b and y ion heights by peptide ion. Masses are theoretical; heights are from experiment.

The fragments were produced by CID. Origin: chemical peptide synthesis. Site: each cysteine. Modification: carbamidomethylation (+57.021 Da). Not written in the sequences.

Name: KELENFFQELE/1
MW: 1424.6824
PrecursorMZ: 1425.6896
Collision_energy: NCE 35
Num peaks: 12
500.2715 8 b4
518.2457 8 y4
614.3144 25 b5
665.3141 17 y5
761.3828 58 b6
908.4512 75 b7
926.4254 17 y7
1036.5098 67 b8
1165.5524 83 b9
1168.5521 8 y9
1278.6365 100 b10
1297.5947 25 y10

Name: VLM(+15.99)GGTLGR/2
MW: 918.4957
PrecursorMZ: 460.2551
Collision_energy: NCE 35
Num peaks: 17
175.1190 1 y1
213.1598 22 b2
232.1404 7 y2
345.2245 20 y3
354.1789 85 y7^2
360.1952 29 b3
410.7209 39 y8^2
417.2166 5 b4
446.2722 6 y4
474.2381 2 b5
503.2936 12 y5
560.3151 87 y6
575.2858 2 b6
688.3698 3 b7
707.3505 100 y7
745.3913 1 b8
820.4346 2 y8

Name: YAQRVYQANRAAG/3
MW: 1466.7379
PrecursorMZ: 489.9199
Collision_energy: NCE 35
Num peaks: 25
187.6110 1 y4^2
235.1077 14 b2
260.1373 1 b4^2
280.1510 2 y6^2
309.6715 4 b5^2
344.1803 3 y7^2
363.1663 3 b3
374.2146 3 y4
391.2032 14 b6^2
425.7119 10 y8^2
455.2325 25 b7^2
475.2462 7 y9^2
519.2674 4 b4
547.7725 2 b9^2
553.2967 17 y10^2
559.2947 34 y6
617.3260 100 y11^2
618.3358 18 b5
625.8231 3 b10^2
652.8445 17 y12^2
661.3416 19 b11^2
687.3533 17 y7
696.8602 9 b12^2
781.3992 5 b6
850.4166 3 y8

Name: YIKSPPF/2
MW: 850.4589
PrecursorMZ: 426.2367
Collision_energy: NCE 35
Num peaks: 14
166.0863 3 y1
263.1390 8 y2
277.1547 32 b2
295.1708 3 b5^2
343.6972 26 b6^2
344.7050 1 y6^2
360.1918 5 y3
405.2496 3 b3
447.2238 7 y4
492.2816 3 b4
575.3188 100 y5
589.3344 8 b5
686.3872 2 b6
688.4028 5 y6

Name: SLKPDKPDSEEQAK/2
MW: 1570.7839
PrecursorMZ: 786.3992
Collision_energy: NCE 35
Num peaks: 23
329.2183 4 b3
346.2085 2 y3
475.2511 5 y4
516.2538 2 y9^2
541.2980 16 b5
604.2937 2 y5
613.7986 5 b11^2
622.2937 17 y11^2
669.3930 11 b6
677.8279 8 b12^2
686.3412 47 y12^2
691.3257 25 y6
713.3464 10 b13^2
806.3527 2 y7
881.4727 14 b8
903.4054 42 y8
1031.5004 27 y9
1097.5474 12 b10
1146.5273 4 y10
1226.5900 13 b11
1243.5801 100 y11
1354.6486 4 b12
1425.6857 2 b13

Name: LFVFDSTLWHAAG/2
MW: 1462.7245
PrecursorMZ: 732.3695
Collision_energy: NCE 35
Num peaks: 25
261.1598 12 b2
355.1725 8 y4
360.2282 10 b3
479.2249 3 y9^2
507.2966 4 b4
541.2518 18 y5
552.7591 4 y10^2
602.2933 18 y11^2
622.3235 17 b5
623.8164 12 b10^2
654.3358 16 y6
659.3350 54 b11^2
675.8275 13 y12^2
694.8535 100 b12^2
709.3555 37 b6
755.3835 4 y7
810.4033 4 b7
842.4155 11 y8
923.4873 9 b8
957.4424 12 y9
1104.5109 23 y10
1109.5667 7 b9
1203.5793 21 y11
1246.6255 4 b10
1317.6626 1 b11

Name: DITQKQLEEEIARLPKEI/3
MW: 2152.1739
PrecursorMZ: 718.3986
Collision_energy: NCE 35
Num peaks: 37
229.1183 12 b2
243.6497 3 y4^2
261.1445 2 y2
300.1918 2 y5^2
330.1660 3 b3
389.2395 3 y3
414.2347 2 b7^2
458.2245 5 b4
470.3029 12 y8^2
478.7560 3 b8^2
486.2922 12 y4
534.8242 7 y9^2
543.2773 7 b9^2
586.3195 8 b5
599.3763 17 y5
607.7986 13 b10^2
664.3406 10 b11^2
699.8592 100 b12^2
720.4089 2 y12^2
755.4774 10 y6
777.9097 27 b13^2
784.4381 10 y13^2
826.5145 20 y7
827.4622 15 b7
834.4518 52 b14^2
848.4856 30 y14^2
882.9781 12 b15^2
912.5149 10 y15^2
939.5986 23 y8
947.0256 48 b16^2
956.5048 8 b8
963.0388 55 y16^2
1011.5469 60 b17^2
1019.5807 5 y17^2
1068.6411 7 y9
1085.5474 5 b9
1214.5900 2 b10